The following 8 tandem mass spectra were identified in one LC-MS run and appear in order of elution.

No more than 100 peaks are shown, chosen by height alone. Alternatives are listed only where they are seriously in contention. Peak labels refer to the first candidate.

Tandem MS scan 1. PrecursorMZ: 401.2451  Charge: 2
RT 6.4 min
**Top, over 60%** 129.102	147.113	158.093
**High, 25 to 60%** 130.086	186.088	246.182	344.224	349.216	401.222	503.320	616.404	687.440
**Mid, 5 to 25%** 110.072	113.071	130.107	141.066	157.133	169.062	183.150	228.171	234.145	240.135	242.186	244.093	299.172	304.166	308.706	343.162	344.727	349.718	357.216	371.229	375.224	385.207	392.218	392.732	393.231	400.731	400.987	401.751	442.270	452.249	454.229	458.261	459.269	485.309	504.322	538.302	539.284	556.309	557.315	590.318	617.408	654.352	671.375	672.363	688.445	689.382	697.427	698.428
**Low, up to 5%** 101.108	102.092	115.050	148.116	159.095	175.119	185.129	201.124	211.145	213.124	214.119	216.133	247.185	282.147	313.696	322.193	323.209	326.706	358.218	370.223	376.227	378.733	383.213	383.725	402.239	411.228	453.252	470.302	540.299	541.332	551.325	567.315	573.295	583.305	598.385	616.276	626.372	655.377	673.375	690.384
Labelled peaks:
147.11  y_1 +K
246.18  y_2 +V
375.22  y_3 +E
503.32  y_4 +K
616.40  y_5 +L
308.71  y_5²⁺
687.44  y_6 +A
344.22  y_6²⁺
186.09  b_2 +NA
299.17  b_3 +L
556.31  b_5 +KE
655.38  b_6 +V
129.10  y_1-H2O
130.09  y_1-NH3
228.17  y_2-H2O
357.22  y_3-H2O
485.31  y_4-H2O
169.06  b_2-NH3
282.15  b_3-NH3
538.30  b_5-H2O
539.28  b_5-NH3
158.09  a_2
392.73  prec-NH3²⁺
157.13  int(AL-CO)
185.13  int(AL)
242.19  int(LK)
371.23  int(LKE)
442.27  int(ALKE)
101.11  immonium K
130.11  y_1-H2O M+1
148.12  y_1 M+1
159.10  a_2 M+1
247.19  y_2 M+1
344.73  y_6²⁺ M+1
358.22  y_3-H2O M+1
376.23  y_3 M+1
393.23  prec-NH3²⁺ M+1
504.32  y_4 M+1
557.32  b_5 M+1
617.41  y_5 M+1
688.45  y_6 M+1
Assignment: NALKEVK
Assignment confidence: almost certain
PTMs: none
Calculated monoisotopic mass: 800.4756 Da
Share of listed intensity explained: 64%
Bond coverage: 6 of 6

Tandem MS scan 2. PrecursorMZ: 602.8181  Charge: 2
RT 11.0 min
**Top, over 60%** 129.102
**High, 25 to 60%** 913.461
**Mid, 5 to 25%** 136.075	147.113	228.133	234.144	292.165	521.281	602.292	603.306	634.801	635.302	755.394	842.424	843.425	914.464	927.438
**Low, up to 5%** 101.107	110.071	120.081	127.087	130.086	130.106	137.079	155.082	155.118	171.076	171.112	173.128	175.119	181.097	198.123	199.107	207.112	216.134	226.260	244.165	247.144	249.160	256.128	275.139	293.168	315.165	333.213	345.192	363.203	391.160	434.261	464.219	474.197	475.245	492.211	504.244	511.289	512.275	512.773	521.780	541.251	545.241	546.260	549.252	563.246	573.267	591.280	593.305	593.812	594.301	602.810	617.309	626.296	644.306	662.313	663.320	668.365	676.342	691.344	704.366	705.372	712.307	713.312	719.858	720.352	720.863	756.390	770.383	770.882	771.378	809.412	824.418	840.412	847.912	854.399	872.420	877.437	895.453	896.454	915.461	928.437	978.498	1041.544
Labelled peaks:
147.11  y_1 +K
234.14  y_2 +S
333.21  y_3 +V
434.26  y_4 +T
668.37  y_6 +SF
755.39  y_7 +S
842.42  y_8 +S
913.46  y_9 +A
521.28  y_10²⁺ +K
292.17  b_2 +YK
363.20  b_3 +A
872.42  b_8
129.10  y_1-H2O
130.09  y_1-NH3
216.13  y_2-H2O
824.42  y_8-H2O
895.45  y_9-H2O
512.28  y_10-H2O²⁺
512.77  y_10-NH3²⁺
275.14  b_2-NH3
345.19  b_3-H2O
854.40  b_8-H2O
594.30  prec-NH3²⁺
602.81  prec²⁺
101.11  immonium K
120.08  immonium F
136.08  immonium Y
130.11  y_1-H2O M+1
137.08  immonium Y M+1
293.17  b_2 M+1
521.78  y_10²⁺ M+1
843.43  y_8 M+1
896.45  y_9-H2O M+1
914.46  y_9 M+1
915.46  y_9 M+2
Assignment: YKASSSFTVSK
Assignment confidence: highly likely
PTMs: none
Calculated monoisotopic mass: 1203.6136 Da
Share of listed intensity explained: 65%
Bond coverage: 9 of 10

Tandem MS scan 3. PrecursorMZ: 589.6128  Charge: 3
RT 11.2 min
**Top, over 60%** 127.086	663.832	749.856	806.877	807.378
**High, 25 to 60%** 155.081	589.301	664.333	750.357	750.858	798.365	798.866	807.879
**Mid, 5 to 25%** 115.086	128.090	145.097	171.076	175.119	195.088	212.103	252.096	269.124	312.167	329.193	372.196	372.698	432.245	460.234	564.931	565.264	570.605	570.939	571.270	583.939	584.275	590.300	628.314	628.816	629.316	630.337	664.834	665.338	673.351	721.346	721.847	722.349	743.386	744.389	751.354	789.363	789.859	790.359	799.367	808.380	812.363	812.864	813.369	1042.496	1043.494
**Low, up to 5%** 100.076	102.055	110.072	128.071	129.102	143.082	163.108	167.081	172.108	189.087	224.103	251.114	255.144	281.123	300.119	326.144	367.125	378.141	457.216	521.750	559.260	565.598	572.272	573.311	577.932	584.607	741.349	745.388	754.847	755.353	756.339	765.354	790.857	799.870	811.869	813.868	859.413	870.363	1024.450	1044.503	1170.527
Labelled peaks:
175.12  y_1 +R
329.19  y_3 +GP
460.23  y_4 +M
573.31  y_5 +L
630.34  y_6 +G
743.39  y_7 +P(ox)
372.20  y_7²⁺
663.83  y_13²⁺
721.35  y_14²⁺ +D
749.86  y_15²⁺ +G
806.88  y_16²⁺ +N
570.61  y_17³⁺ +P
155.08  b_2 +GP
269.12  b_3 +N
326.14  b_4 +G
1024.45  b_11
255.14  y_2-NH3
312.17  y_3-NH3
741.35  y_15-NH3²⁺
798.37  y_16-NH3²⁺
251.11  b_3-H2O
252.10  b_3-NH3
127.09  a_2
583.94  prec-NH3³⁺
143.08  int(P(ox)G-CO)
171.08  int(P(ox)G)
212.10  int(PN)
300.12  int(GEP(ox))
102.06  immonium E
128.09  a_2 M+1
372.70  y_7²⁺ M+1
570.94  y_17³⁺ M+1
571.27  y_17³⁺ M+2
584.28  prec-NH3³⁺ M+1
584.61  prec-NH3³⁺ M+2
664.33  y_13²⁺ M+1
664.83  y_13²⁺ M+2
665.34  y_13²⁺ M+3
721.85  y_14²⁺ M+1
722.35  y_14²⁺ M+2
744.39  y_7 M+1
745.39  y_7 M+2
750.36  y_15²⁺ M+1
750.86  y_15²⁺ M+2
751.35  y_15²⁺ M+3
798.87  y_16-NH3²⁺ M+1
799.37  y_16-NH3²⁺ M+2
799.87  y_16-NH3²⁺ M+3
807.38  y_16²⁺ M+1
807.88  y_16²⁺ M+2
808.38  y_16²⁺ M+3
Assignment: GPNGDSGRPGEP(ox)GLMGPR
Assignment confidence: almost certain
PTMs: oxidation on P12
Calculated monoisotopic mass: 1765.8166 Da
Share of listed intensity explained: 74%
Bond coverage: 11 of 17

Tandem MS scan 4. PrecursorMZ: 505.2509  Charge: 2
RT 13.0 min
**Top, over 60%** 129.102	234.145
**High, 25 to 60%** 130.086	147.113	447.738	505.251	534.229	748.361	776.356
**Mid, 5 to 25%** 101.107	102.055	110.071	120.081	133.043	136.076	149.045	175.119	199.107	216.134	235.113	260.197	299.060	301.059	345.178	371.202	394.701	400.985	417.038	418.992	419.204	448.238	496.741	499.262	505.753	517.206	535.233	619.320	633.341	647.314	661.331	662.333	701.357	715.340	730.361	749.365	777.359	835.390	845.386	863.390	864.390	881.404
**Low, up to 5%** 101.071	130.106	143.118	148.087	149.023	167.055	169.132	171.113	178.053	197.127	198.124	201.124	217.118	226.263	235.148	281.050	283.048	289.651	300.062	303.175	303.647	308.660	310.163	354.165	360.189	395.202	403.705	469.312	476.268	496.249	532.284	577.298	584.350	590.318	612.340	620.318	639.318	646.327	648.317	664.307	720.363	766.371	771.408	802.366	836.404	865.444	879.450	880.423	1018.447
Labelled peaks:
147.11  y_1 +K
234.15  y_2 +S
476.27  y_4 +IE
447.74  y_7²⁺ +FRD
419.20  b_3 +DFR
534.23  b_4 +D
647.31  b_5 +I
776.36  b_6 +E
863.39  b_7 +S
129.10  y_1-H2O
130.09  y_1-NH3
216.13  y_2-H2O
217.12  y_2-NH3
345.18  y_3-H2O
517.21  b_4-NH3
845.39  b_7-H2O
619.32  a_5
748.36  a_6
835.39  a_7
496.25  prec-H2O²⁺
496.74  prec-NH3²⁺
505.25  prec²⁺
532.28  int(FRDI)
101.11  immonium K
102.06  immonium E
120.08  immonium F
130.11  y_1-H2O M+1
235.15  y_2 M+1
448.24  y_7²⁺ M+1
505.75  prec²⁺ M+1
535.23  b_4 M+1
620.32  a_5 M+1
648.32  b_5 M+1
749.37  a_6 M+1
777.36  b_6 M+1
864.39  b_7 M+1
Assignment: DFRDIESK
Assignment confidence: almost certain
PTMs: none
Calculated monoisotopic mass: 1008.4876 Da
Share of listed intensity explained: 65%
Bond coverage: 6 of 7

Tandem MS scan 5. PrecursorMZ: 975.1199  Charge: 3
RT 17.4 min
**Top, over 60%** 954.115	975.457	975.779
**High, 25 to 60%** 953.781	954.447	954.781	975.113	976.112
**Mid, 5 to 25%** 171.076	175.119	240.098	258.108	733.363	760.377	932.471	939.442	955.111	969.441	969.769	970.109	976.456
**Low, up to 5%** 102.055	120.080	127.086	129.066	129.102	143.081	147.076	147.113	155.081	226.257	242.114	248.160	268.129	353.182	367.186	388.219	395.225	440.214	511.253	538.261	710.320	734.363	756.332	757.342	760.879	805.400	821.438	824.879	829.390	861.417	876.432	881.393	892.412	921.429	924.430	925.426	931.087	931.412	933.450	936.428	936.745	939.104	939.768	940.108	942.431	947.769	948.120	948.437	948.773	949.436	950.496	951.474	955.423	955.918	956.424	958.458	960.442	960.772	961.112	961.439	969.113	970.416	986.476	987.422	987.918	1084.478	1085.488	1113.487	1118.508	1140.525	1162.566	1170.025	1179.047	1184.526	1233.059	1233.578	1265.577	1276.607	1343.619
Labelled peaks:
175.12  y_1 +R
821.44  y_7
950.50  y_8 +E
1162.57  y_10 +PD
1276.61  y_11 +N
760.38  y_13²⁺ +SR
710.32  b_6
881.39  b_15²⁺
987.42  b_17²⁺ +PD
932.47  y_8-H2O
933.45  y_8-NH3
936.43  b_8-H2O
953.78  prec-CH4SO³⁺
969.11  prec-H2O³⁺
969.44  prec-NH3³⁺
975.11  prec³⁺
102.06  immonium E
120.08  immonium F
760.88  y_13²⁺ M+1
954.12  prec-CH4SO³⁺ M+1
954.45  prec-CH4SO³⁺ M+2
954.78  prec-CH4SO³⁺ M+3
969.77  prec-NH3³⁺ M+1
970.11  prec-NH3³⁺ M+2
987.92  b_17²⁺ M+1
Assignment: THRGEEFPSM(ox)SESRNPDEEGLFTVR
Assignment confidence: highly likely
PTMs: oxidation on M10
Calculated monoisotopic mass: 2922.3202 Da
Share of listed intensity explained: 47%
Bond coverage: 7 of 24

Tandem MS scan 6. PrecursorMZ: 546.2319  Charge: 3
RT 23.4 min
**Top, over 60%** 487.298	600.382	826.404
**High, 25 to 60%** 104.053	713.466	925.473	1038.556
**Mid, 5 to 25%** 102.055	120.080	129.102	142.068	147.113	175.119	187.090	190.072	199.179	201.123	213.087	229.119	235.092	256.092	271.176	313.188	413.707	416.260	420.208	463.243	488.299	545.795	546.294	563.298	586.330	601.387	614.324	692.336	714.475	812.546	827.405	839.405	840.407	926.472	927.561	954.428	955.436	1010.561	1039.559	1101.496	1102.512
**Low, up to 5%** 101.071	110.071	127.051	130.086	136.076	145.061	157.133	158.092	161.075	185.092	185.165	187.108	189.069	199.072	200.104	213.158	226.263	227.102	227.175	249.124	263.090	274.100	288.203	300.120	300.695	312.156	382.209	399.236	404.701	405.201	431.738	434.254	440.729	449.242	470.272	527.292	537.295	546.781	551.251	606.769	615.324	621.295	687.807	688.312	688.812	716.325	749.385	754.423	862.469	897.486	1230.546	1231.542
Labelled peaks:
175.12  y_1 +R
434.25  y_3 +MK
563.30  y_4 +E
692.34  y_5 +E
839.41  y_6 +F
420.21  y_6²⁺
954.43  y_7 +D
1101.50  y_8 +F
551.25  y_8²⁺
1230.55  y_9 +E
687.81  y_11²⁺ +GS
263.09  b_2 +MM
158.09  y_1-NH3
606.77  y_9-H2O²⁺
235.09  a_2
256.09  int(GSE-H2O)
274.10  int(GSE)
102.06  immonium E
104.05  immonium M
120.08  immonium F
688.31  y_11²⁺ M+1
688.81  y_11²⁺ M+2
840.41  y_6 M+1
955.44  y_7 M+1
1231.54  y_9 M+1
Assignment: MMGSEFDFEEMKR
Assignment confidence: almost certain
PTMs: none
Calculated monoisotopic mass: 1635.6731 Da
Share of listed intensity explained: 22%
Bond coverage: 9 of 12

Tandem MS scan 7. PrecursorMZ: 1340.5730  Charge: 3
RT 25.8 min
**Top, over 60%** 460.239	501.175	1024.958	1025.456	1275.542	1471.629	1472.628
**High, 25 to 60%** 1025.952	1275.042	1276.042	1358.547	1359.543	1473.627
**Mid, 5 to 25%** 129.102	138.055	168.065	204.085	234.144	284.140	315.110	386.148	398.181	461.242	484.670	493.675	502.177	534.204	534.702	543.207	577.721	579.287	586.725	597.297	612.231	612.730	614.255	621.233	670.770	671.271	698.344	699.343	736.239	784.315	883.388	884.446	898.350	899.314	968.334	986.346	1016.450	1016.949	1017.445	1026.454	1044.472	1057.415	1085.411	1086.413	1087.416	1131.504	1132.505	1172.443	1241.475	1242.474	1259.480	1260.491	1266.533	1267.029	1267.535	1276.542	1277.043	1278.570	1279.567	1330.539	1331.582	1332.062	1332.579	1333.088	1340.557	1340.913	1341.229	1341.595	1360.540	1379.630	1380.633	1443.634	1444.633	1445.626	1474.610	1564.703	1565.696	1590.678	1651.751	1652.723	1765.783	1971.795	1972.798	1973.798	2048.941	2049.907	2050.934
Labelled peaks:
234.14  y_2 +SK
460.24  y_4 +PE
597.30  y_5 +H
698.34  y_6 +T
884.45  y_8 +SV
1044.47  y_9 +C(cam)
1131.50  y_10 +S
1278.57  y_11 +F
1379.63  y_12 +T
1564.70  y_14 +GQ
1651.75  y_15 +S
1765.78  y_16 +N
883.39  y_16²⁺
1024.96  y_18²⁺ +PW
1275.04  y_23²⁺
1331.58  y_24²⁺ +L
736.24  b_6
899.31  b_7 +Y
986.35  b_8 +S
493.68  b_8²⁺
1085.41  b_9 +V
543.21  b_9²⁺
1172.44  b_10 +S
586.73  b_10²⁺
1259.48  b_11 +S
1358.55  b_12 +V
1471.63  b_13 +L
1971.80  b_18
129.10  y_1-H2O
579.29  y_5-H2O
1016.45  y_18-NH3²⁺
1266.53  y_23-NH3²⁺
968.33  b_8-H2O
484.67  b_8-H2O²⁺
534.20  b_9-H2O²⁺
577.72  b_10-H2O²⁺
1241.48  b_11-H2O
621.23  b_11-H2O²⁺
670.77  b_12-H2O²⁺
1057.42  a_9
1443.63  a_13
284.14  int(PW)
315.11  int(PGC(cam))
386.15  int(PGC(cam)A)
398.18  int(PWN)
501.18  int(PGC(cam)AD)
461.24  y_4 M+1
502.18  int(PGC(cam)AD) M+1
534.70  b_9-H2O²⁺ M+1
671.27  b_12-H2O²⁺ M+1
699.34  y_6 M+1
1016.95  y_18-NH3²⁺ M+1
1017.45  y_18-NH3²⁺ M+2
1025.46  y_18²⁺ M+1
1025.95  y_18²⁺ M+2
1026.45  y_18²⁺ M+3
1086.41  b_9 M+1
1087.42  b_9 M+2
1132.51  y_10 M+1
1242.47  b_11-H2O M+1
1260.49  b_11 M+1
1267.03  y_23-NH3²⁺ M+1
1267.54  y_23-NH3²⁺ M+2
1275.54  y_23²⁺ M+1
1276.04  y_23²⁺ M+2
1276.54  y_23²⁺ M+3
1279.57  y_11 M+1
1359.54  b_12 M+1
1360.54  b_12 M+2
1380.63  y_12 M+1
1444.63  a_13 M+1
1445.63  a_13 M+2
1472.63  b_13 M+1
1473.63  b_13 M+2
1565.70  y_14 M+1
1972.80  b_18 M+1
1973.80  b_18 M+2
Assignment: RDSC(cam)GC(cam)YSVSSVLPGC(cam)ADPWNSGQTFSC(cam)SVTHPESK
Assignment confidence: almost certain
PTMs: carbamidomethylation on C4, carbamidomethylation on C6, carbamidomethylation on C16 and carbamidomethylation on C28
Calculated monoisotopic mass: 4018.6979 Da
Share of listed intensity explained: 86%
Bond coverage: 21 of 35

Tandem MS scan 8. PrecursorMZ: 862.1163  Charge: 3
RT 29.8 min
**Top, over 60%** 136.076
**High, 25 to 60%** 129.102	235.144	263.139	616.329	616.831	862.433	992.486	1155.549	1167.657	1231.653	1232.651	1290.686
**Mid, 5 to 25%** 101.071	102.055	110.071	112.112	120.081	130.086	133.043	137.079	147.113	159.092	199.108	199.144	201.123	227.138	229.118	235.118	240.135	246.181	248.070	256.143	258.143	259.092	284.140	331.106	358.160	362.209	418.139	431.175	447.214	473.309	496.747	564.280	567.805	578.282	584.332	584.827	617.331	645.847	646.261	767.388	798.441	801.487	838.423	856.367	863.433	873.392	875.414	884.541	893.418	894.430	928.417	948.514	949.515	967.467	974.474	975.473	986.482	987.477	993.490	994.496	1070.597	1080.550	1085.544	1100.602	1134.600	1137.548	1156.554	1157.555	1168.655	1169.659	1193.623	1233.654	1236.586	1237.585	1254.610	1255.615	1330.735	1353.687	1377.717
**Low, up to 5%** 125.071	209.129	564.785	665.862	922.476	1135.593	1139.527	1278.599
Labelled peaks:
147.11  y_1 +K
246.18  y_2 +V
473.31  y_4 +NL
801.49  y_7 +NTI
948.51  y_8 +M(ox)
1134.60  y_9 +W
567.81  y_9²⁺
1231.65  y_10 +P
616.33  y_10²⁺
1330.74  y_11 +V
665.86  y_11²⁺
258.14  b_2 +EK
893.42  b_7
447.21  b_7²⁺
992.49  b_8 +V
496.75  b_8²⁺
1155.55  b_9 +Y
578.28  b_9²⁺
1254.61  b_10 +V
1353.69  b_11 +V
129.10  y_1-H2O
130.09  y_1-NH3
1070.60  y_9-CH4SO
1167.66  y_10-CH4SO
584.33  y_10-CH4SO²⁺
240.14  b_2-H2O
875.41  b_7-H2O
974.47  b_8-H2O
1137.55  b_9-H2O
102.06  a_1
199.14  int(VV)
235.14  int(VY-CO)
248.07  int(C(cam)S)
256.14  int(PW-CO)
263.14  int(VY)
284.14  int(PW)
362.21  int(VYV)
431.18  int(PWM(ox))
646.26  int(PWM(ox)NT)
101.07  immonium Q
120.08  immonium F
133.04  immonium C(cam)
136.08  immonium Y
159.09  immonium W
137.08  immonium Y M+1
616.83  y_10²⁺ M+1
617.33  y_10²⁺ M+2
949.52  y_8 M+1
975.47  b_8-H2O M+1
993.49  b_8 M+1
994.50  b_8 M+2
1156.55  b_9 M+1
1157.56  b_9 M+2
1168.66  y_10-CH4SO M+1
1169.66  y_10-CH4SO M+2
1232.65  y_10 M+1
1233.65  y_10 M+2
1255.62  b_10 M+1
Assignment: EKLC(cam)SFQVYVVPWM(ox)NTINLVK
Assignment confidence: almost certain
PTMs: carbamidomethylation on C4 and oxidation on M14
Calculated monoisotopic mass: 2583.3229 Da
Share of listed intensity explained: 72%
Bond coverage: 12 of 20

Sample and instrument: The protease used was trypsin. Acquisition instrument: Orbitrap Exploris 480.